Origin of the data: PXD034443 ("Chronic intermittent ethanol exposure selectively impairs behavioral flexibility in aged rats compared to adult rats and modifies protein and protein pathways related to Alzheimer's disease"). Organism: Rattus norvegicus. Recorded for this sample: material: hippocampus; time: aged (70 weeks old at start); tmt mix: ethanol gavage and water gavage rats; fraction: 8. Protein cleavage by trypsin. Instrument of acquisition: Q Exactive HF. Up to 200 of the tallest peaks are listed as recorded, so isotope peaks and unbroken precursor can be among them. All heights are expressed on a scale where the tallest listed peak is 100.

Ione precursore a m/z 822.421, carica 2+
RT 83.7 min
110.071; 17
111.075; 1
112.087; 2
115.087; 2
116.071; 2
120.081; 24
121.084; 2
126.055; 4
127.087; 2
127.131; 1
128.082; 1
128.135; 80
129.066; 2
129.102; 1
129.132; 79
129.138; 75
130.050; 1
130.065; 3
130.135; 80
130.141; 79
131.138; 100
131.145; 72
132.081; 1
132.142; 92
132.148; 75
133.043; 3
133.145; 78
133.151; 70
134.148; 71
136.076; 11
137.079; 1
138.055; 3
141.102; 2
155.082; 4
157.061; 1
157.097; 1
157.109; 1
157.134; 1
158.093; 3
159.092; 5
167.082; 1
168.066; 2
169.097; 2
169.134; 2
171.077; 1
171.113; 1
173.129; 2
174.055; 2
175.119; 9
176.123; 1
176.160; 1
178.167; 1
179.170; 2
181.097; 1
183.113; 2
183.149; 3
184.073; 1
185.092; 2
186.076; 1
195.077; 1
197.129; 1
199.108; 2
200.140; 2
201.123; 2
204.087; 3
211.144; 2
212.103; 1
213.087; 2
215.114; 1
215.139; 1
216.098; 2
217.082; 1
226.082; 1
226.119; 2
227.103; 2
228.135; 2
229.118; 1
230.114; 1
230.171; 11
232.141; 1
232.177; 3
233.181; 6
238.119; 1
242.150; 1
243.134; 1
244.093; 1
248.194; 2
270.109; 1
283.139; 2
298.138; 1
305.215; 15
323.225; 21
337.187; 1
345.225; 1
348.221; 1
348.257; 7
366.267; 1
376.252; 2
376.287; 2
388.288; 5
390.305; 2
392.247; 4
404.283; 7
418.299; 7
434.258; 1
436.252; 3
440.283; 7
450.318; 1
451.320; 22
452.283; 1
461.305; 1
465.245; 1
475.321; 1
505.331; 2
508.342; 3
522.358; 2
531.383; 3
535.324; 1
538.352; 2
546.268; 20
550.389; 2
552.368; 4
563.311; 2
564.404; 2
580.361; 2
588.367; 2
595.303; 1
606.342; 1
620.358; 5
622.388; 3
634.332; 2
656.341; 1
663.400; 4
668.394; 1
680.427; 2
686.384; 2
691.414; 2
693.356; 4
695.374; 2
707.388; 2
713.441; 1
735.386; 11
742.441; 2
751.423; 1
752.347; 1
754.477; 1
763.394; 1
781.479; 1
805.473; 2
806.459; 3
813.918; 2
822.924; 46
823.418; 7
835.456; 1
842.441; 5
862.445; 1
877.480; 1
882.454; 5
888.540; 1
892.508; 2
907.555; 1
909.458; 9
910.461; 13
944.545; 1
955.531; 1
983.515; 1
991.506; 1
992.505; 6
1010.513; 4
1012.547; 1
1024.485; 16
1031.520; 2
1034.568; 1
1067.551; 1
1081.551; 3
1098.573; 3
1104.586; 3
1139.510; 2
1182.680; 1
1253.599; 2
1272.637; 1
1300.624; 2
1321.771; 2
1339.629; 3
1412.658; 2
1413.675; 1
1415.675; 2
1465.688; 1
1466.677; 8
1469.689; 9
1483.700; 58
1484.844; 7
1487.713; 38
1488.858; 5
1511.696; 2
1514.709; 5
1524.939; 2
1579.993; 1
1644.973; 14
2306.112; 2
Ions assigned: 175.119 y1 +R; 232.141 y2 +G; 345.225 y3 +L; 634.332 y5 +AW(diox); 909.458 y7 +FQ; 1024.485 y8 +D; 1139.510 y9 +D; 392.247 b1 +(tmtpro)-S; 505.331 b2 +L; 620.358 b3 +D; 735.386 b4 +D; 882.454 b5 +F; 1010.513 b6 +Q; 1081.551 b7 +A; 157.109 y1-H2O; 158.093 y1-NH3; 215.114 y2-NH3; 546.268 y4-NH3; 992.505 b6-H2O; 707.388 a4; 112.087 imm. R-NH3; 120.081 imm. F; 159.092 imm. W; 305.215 intact tag; 127.131 reporter; 128.135 reporter; 129.132 reporter; 129.138 reporter; 130.135 reporter; 130.141 reporter; 131.138 reporter; 131.145 reporter; 132.142 reporter; 132.148 reporter; 133.145 reporter; 133.151 reporter; 134.148 reporter; 121.084 imm. F isotope; 176.123 y1 isotope
Peptide matches:
#1 (tmtpro)-SLDDFQAW(diox)LGR 0.85
Mods: a TMTpro tag on the N-terminus and dioxidation on W8
Calculated mass: 1642.8276 Da
Explained intensity: 66%
Bonds covered: 10 of 10
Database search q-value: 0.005
Protein: Spectrin beta chain, non-erythrocytic 2 (Sptbn2, Q9QWN8)
Position in protein: 1073-1083
Taxon: Rattus norvegicus
Neutral mass: 1642.827 Da